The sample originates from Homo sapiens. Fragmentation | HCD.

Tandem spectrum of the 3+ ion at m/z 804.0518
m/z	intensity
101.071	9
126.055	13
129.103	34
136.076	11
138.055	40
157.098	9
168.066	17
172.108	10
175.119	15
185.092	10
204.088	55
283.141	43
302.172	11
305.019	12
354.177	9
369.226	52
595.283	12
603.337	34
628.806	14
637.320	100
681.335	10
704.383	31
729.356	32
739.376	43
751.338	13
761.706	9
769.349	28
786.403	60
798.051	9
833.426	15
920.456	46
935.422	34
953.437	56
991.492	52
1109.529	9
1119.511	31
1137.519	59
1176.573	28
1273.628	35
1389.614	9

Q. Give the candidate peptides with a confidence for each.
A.
- EPRPN[+0.9840]SSPSPSPGQASETPHPRP, almost certain, 99%

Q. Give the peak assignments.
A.
* 369.23 = y3+
* 603.34 = y5+
* 302.17 = y5++
* 704.38 = y6+
* 833.43 = y7+
* 920.46 = y8+
* 991.49 = y9+
* 1176.57 = y11+
* 1273.63 = y12+
* 637.32 = y12++
* 729.36 = y14++
* 595.28 = b5+
* 769.35 = b7+
* 953.44 = b9+
* 1137.52 = b11+
* 628.81 = y12-NH3++
* 751.34 = b7-H2O+
* 935.42 = b9-H2O+
* 1119.51 = b11-H2O+
* 1109.53 = a11+
* 798.05 = precursor-H2O+++
* 157.10 = SP-CO internal
* 185.09 = SP internal
* 283.14 = PGQ internal
* 354.18 = PGQA internal
* 101.07 = imm Q

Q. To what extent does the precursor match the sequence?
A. Against the calculated m/z of 804.0509, the error is +1.1 ppm.

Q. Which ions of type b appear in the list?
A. b5, b7, b9 and b11.